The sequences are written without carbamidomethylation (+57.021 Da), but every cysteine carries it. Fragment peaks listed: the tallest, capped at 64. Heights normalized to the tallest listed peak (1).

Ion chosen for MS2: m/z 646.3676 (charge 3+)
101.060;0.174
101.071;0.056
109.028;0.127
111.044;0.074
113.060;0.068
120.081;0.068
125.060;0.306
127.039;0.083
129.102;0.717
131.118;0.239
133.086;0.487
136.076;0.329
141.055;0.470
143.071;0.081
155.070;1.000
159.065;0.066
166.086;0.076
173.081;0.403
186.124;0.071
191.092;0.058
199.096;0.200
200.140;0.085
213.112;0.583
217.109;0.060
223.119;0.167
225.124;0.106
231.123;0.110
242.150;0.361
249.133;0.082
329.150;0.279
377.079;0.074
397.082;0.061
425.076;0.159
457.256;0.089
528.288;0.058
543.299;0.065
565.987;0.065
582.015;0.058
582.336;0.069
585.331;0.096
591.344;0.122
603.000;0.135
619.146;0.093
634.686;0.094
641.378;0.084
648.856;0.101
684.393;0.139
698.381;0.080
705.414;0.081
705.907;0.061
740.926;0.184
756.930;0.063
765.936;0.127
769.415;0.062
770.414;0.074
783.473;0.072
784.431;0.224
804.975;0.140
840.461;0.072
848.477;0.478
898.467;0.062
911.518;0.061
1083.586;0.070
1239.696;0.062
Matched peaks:
y1: 166.086
y2: 329.150
y4: 528.288
y5: 641.378
y6: 770.414
y7: 898.467
y9: 1083.586
y15^2: 784.431
y16^2: 848.477
y16^3: 565.987
b2: 242.150
b8: 783.473
b10: 911.518
b14^2: 705.414
b15^2: 740.926
b16^2: 804.975
b2-NH3: 225.124
immonium Q: 101.071
immonium F: 120.081
immonium Y: 136.076
Proposed sequence: LQKSLAAAAGKQELAKYF
Estimated probability: 0.99
Mods: none
Molecular formula: C89H145N23O25
Intensity explained: 28%
Bonds covered: 12 of 17
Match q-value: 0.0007
From protein: Somatostatin (SST, P61278)
Position in protein: 35-52
Order taken from the database: L1-Q2, S4-A8

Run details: The specimen is from Homo sapiens. Recorded for this sample: genotype: wild type. The peptides were measured without protease digestion. The mass spectrometer was Orbitrap Exploris 480.